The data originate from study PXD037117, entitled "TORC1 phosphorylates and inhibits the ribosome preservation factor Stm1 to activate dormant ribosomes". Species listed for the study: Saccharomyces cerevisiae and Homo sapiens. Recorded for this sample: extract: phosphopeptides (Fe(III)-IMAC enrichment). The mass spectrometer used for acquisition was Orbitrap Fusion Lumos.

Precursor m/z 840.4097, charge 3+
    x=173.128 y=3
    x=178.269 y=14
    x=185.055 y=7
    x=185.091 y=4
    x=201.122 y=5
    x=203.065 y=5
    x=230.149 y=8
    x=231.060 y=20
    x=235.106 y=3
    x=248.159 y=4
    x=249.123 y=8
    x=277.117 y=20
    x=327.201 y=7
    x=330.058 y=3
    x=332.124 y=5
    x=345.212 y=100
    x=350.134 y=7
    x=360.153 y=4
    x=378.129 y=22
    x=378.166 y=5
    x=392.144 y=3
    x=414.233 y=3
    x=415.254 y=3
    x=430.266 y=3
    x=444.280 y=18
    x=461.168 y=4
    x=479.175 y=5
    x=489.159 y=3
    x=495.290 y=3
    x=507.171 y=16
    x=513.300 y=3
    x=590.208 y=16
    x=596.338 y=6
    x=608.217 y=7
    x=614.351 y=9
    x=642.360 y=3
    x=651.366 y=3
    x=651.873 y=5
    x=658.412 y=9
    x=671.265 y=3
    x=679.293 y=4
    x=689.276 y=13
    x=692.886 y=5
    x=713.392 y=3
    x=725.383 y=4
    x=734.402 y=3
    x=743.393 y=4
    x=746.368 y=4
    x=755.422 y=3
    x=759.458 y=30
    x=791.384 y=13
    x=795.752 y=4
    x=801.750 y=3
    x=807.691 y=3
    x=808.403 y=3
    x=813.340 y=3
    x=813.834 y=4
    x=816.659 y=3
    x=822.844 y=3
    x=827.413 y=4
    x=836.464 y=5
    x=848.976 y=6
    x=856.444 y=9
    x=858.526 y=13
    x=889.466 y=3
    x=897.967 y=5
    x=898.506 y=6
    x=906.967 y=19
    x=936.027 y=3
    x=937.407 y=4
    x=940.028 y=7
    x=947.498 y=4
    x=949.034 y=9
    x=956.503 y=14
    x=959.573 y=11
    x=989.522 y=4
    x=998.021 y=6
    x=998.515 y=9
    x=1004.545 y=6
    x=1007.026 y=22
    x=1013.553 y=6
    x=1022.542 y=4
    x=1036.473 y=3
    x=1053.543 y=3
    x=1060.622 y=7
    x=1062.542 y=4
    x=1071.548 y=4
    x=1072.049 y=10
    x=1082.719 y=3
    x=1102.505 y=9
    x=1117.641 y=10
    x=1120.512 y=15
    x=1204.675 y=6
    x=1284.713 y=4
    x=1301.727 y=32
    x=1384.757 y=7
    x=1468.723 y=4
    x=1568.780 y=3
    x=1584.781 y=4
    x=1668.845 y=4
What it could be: {"DDFETVTKTT(+79.97)PSGTTVTTLVPTK": 0.90, "DDFETVTKT(+79.97)TPSGTTVTTLVPTK": 0.05}
Positional isomers that this scan does not fully resolve.
PTMs: phosphorylation on T10 | Molecular formula: C106H176N25O43P | Precursor mass error: -0.7 ppm | Neutral mass: 2518.207 Da | Order not fixed by the main ion series: K8-T10, T18-L19, T22-K23
Marked peaks for the leading candidate: 345.212 [y3+]; 1301.727 [y13+]; 759.458 [y7+]; 1007.026 [y19++]; 378.129 [b3+]; 231.060 [b2+]; 277.117 [internal FE]; 906.967 [y17++]; 444.280 [y4+]; 590.208 [b5-H2O+]; 507.171 [b4+]; 1120.512 [b10-H3PO4+]; 956.503 [y18++]; 858.526 [y8+]; 689.276 [b6-H2O+]; 959.573 [y9+]; 1072.049 [y20++ M+1]; 1117.641 [y11+]; 856.444 [y16++]; 998.515 [y19-NH3++]; 658.412 [y6+]; 230.149 [y2-H2O+]; 249.123 [internal FE-CO]; 327.201 [y3-H2O+]; 350.134 [a3+]; 608.217 [b5+]; 1384.757 [y14-H3PO4+]; 1060.622 [y10+]; 1204.675 [y12+]; 998.021 [y19-H2O++]; 897.967 [y17-H2O++]; 692.886 [y14-H3PO4++]; 201.122 [internal TV]; 203.065 [a2+]; 378.166 [internal FET]; 479.175 [a4+]; 1062.542 [y20-H2O++]; 1071.548 [y20++]; 248.159 [y2+]; 360.153 [internal FET-H2O]; 185.091 [internal PS]; 947.498 [y18-H2O++]; 173.128 [internal TV-CO]; 489.159 [b4-H2O+]; 392.144 [internal DFE]; 415.254 [internal VTTL]; 642.360 [y13-H2O++]; 651.366 [y13++]; 430.266 [internal TVTK]